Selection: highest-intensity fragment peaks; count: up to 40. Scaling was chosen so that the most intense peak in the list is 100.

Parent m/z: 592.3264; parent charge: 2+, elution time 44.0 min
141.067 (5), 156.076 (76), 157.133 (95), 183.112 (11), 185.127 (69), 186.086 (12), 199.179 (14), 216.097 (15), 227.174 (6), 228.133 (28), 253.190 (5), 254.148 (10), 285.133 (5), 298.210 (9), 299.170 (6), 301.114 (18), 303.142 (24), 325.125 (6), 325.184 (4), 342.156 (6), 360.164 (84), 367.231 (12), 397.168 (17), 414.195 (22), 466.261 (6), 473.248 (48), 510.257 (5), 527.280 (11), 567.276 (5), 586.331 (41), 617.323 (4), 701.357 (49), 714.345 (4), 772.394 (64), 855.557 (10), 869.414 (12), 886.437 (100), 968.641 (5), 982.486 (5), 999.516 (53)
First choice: ALLNADLIGFH (confidence 99%)
Mods: none
Calculated mass: 1182.6397 Da
Matched intensity: 87%
Cleavages seen: 9 of 10
Protein's organism: Arabidopsis thaliana
Cleavage: one end was not made by the enzyme
Assigned peaks:
886.437  y8
157.133  a2
360.164  y3
156.076  y1
185.127  b2
772.394  y7
999.516  y9
701.357  y6
473.248  y4
586.331  y5
228.133  LN internal
303.142  y2
414.195  LNAD internal
301.114  NAD internal
199.179  LL-CO internal
869.414  y8-NH3
186.086  NA internal
298.210  b3
299.170  LNA internal
227.174  LL internal
466.261  b5-NH3
342.156  y3-H2O
285.133  y2-H2O
982.486  y9-NH3

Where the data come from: The sample derives from Arabidopsis thaliana. Proteolytic enzyme: trypsin.